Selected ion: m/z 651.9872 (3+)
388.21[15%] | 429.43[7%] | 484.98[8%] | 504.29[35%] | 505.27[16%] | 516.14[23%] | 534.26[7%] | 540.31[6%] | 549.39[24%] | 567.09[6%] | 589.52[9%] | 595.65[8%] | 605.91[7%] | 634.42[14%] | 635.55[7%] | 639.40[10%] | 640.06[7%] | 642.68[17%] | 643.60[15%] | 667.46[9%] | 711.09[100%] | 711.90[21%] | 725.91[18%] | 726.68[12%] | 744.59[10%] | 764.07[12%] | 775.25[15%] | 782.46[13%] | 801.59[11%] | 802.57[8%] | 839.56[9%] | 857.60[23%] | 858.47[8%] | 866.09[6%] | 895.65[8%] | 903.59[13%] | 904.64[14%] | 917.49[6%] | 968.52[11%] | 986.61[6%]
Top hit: EYLQPLIEGEDYPPYK [99%]
Mods: none
Formula: C92H132N18O29
Calculated monoisotopic mass: 1952.9408 Da
Mass error: -0.5 ppm
Backbone bonds with an ion: 8 of 15
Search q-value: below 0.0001
Order not shown by the fragments: E1-L3, P5-L6, G9-E10, P13-K16
What each peak is: 711.09 y12^2, 504.29 y4, 549.39 y9^2, 857.60 b7, 725.91 b12^2, 505.27 y4 isotope, 775.25 y13^2, 388.21 b3-18, 782.46 y6, 968.52 y8, 744.59 b6, 839.56 b7-18, 667.46 y5, 858.47 b7 isotope, 484.98 y8^2 or b8-18^2, 895.65 b15-18^2, 429.43 b7^2, 534.26 b4, 605.91 y10^2, 986.61 b8, 540.31 y9-18^2

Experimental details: Species in the dataset: Bathymodiolus thermophilus and Bathymodiolus azoricus. Recorded for this sample: material: gill tissue. The protease here was trypsin. Low-resolution MS/MS; allow 0.5 m/z on fragment masses.